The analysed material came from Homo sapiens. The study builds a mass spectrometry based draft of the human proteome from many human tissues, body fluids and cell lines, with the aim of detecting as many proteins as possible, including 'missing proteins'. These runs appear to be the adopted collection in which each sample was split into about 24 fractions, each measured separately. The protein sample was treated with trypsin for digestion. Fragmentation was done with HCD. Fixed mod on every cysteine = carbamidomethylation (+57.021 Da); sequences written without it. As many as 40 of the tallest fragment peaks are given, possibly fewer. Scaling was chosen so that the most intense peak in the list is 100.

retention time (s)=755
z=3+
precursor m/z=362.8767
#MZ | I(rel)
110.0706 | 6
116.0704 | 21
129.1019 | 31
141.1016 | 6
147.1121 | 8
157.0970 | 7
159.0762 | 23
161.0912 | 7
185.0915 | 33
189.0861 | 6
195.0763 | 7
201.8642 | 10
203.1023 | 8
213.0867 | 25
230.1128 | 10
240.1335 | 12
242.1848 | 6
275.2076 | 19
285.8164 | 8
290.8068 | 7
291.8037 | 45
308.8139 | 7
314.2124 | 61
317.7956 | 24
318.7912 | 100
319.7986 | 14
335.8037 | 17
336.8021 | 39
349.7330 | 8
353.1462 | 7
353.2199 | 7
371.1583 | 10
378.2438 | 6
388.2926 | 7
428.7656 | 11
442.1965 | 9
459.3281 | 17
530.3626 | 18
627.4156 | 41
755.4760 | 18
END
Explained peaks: 147.1121: y1 +K, 275.2076: y2 +K, 388.2926: y3 +I, 459.3281: y4 +A, 530.3626: y5 +A, 627.4156: y6 +P, 314.2124: y6++, 349.7330: y7++ +A, 755.4760: y8 +G, 378.2438: y8++, 428.7656: y9++ +T, 129.1019: y1-H2O, 213.0867: b2-H2O, 371.1583: b4-H2O, 442.1965: b5-H2O, 116.0704: a1, 203.1023: a2, 230.1128: TGA internal, 240.1335: APA internal, 353.2199: PAAI internal
Call: [Acetyl]-TSTGAPAAIKK
Certainty: very high, 99%
PTMs: acetylation on the N-terminus
Share of listed intensity explained: 48%
Measured neutral mass: 1085.608 Da
Stretches of unproven order: T1-S2